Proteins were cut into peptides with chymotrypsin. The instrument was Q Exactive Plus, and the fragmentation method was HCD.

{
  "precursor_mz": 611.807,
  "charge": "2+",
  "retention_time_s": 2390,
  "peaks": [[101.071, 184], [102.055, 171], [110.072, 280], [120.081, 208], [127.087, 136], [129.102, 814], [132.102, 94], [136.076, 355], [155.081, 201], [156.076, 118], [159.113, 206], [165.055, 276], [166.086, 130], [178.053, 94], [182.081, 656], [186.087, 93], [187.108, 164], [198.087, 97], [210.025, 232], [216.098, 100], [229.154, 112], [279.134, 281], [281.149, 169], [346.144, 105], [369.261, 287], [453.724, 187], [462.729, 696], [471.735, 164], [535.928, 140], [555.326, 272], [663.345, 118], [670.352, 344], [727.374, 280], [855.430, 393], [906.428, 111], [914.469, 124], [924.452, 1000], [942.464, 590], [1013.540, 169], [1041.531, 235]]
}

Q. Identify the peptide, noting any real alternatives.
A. RVIGEDGQSVY
Match probability: 0.99
Not ruled out: none

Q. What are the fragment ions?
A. 101.07: Q immonium, 102.06: E immonium, 136.08: Y immonium, 159.11: int SV-CO, 182.08: y1, 186.09: int GQ, 187.11: int SV, 198.09: int QS-H2O, 216.10: int QS, 281.15: y2, 369.26: b3, 462.73: b9-H2O^2, 471.74: b9^2, 555.33: b5, 670.35: b6, 727.37: b7, 855.43: b8, 914.47: a9, 924.45: b9-H2O, 942.46: b9, 1013.54: a10, 1041.53: b10

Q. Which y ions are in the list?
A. y1 and y2.

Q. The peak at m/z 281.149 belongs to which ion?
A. For m/z 281.149, the assignment is y2: the last 2 residues (VY), charge 1+.

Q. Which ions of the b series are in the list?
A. b3, b5, b6, b7, b8, b9 and b10.